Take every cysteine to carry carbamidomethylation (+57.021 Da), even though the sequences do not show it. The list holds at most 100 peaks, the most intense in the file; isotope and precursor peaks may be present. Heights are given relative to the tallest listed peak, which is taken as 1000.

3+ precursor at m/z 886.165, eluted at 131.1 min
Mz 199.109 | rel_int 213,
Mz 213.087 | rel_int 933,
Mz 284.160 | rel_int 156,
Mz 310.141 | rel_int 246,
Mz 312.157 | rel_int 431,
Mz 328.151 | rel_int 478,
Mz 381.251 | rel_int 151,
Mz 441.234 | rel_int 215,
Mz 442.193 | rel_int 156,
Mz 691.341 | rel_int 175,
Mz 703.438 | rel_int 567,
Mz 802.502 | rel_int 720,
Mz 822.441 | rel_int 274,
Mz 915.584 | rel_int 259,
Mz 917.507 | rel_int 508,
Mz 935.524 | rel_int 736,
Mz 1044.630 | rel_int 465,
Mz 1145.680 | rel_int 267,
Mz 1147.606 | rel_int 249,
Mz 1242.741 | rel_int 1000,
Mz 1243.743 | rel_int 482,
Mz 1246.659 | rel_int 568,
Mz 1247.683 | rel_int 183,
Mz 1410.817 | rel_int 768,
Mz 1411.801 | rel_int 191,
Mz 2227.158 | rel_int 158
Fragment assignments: 199.11 [int TP] | 213.09 [int PD] | 310.14 [int PTE-H2O] | 312.16 [int PDV] | 328.15 [int PTE] | 381.25 [int PGII] | 441.23 [int PTEI] | 442.19 [b5] | 691.34 [b8-H2O] | 703.44 [y6] | 802.50 [y7] | 822.44 [b9] | 915.58 [y8] | 917.51 [b10-H2O] | 935.52 [b10] | 1044.63 [y9] | 1145.68 [y10] | 1147.61 [b12] | 1242.74 [y11] | 1243.74 [y11 iso1] | 1246.66 [b13] | 1410.82 [y13]
Best hit: APDGTPGIIIPDVPAPTEIVTQTLIK
Posterior probability: 90%
Modifications: none
Calculated monoisotopic mass: 2655.4735 Da
Explained intensity: 93%
Measured neutral mass: 2655.473 Da
Stretches of unproven order: A1-T5, P6-I9, P11-D12, P14-A15, T21-K26

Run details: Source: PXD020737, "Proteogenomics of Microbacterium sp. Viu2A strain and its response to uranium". The origin of the sample is Microbacterium sp. The sample: strain: Viu2A. Proteolytic enzyme: trypsin. MS used: Q Exactive HF.